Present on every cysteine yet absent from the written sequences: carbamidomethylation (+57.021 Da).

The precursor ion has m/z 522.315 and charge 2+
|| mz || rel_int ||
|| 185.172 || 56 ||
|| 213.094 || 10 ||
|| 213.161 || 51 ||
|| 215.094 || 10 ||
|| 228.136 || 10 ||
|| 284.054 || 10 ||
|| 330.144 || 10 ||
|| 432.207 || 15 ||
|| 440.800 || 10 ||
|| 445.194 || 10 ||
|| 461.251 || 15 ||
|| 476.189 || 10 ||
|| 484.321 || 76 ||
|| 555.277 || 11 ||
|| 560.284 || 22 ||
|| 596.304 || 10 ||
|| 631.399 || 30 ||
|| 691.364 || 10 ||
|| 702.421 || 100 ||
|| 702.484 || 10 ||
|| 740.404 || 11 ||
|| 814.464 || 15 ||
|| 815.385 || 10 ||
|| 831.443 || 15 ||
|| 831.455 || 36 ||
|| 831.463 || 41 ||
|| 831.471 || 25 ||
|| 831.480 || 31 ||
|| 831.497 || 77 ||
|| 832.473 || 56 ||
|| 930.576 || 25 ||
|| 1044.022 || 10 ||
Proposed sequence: LVEAFPLVR (99%)
PTMs: none
Theoretical neutral mass: 1042.6175 Da
Share of listed intensity explained: 34%
Backbone bonds with an ion: 4 of 8
From protein: Acyl-coenzyme A thioesterase 8 (D915_007699, A0A4E0R230)
Residues: 92-100
Measured neutral mass: 1042.615 Da
Explained peaks: b2 = 213.161; y4 = 484.321; y5 = 631.399; y6 = 702.421; y7 = 831.471

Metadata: The sample was sourced from Fasciola hepatica. Experimental condition: material: extracellular vesicles from excretory-secretory products; time: adult stage, 5 h culture; extract: gravity flow dialysis isolation. The peptides result from digestion with trypsin.